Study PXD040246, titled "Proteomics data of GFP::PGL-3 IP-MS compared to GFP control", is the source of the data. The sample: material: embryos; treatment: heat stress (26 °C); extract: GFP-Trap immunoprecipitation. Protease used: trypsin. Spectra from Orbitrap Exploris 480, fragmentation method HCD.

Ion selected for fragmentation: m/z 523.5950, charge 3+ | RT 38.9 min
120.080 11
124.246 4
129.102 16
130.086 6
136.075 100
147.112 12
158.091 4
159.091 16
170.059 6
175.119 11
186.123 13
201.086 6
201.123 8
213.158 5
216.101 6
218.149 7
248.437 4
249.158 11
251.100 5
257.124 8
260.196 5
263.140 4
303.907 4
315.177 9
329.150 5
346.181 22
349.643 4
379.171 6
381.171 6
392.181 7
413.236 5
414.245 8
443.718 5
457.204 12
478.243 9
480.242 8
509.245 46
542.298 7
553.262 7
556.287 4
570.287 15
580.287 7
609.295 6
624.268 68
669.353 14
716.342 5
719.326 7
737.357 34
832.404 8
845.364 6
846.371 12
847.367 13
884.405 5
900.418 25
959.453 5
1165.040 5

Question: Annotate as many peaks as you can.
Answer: 175.12: y1 +R; 346.18: y3 +GN; 509.25: y4 +Y; 624.27: y5 +D; 737.36: y6 +I; 900.42: y7 +Y; 257.12: b3 +AGQ; 457.20: b5 +AE; 570.29: b6 +I; 669.35: b7 +V; 158.09: y1-NH3; 553.26: b6-NH3; 201.09: internal AE; 213.16: internal IV; 263.14: internal VY; 392.18: internal YID; 413.24: internal AEIV; 136.08: imm(Y)

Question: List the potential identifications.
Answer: AGQAEIVYIDYGNR
Certainty: high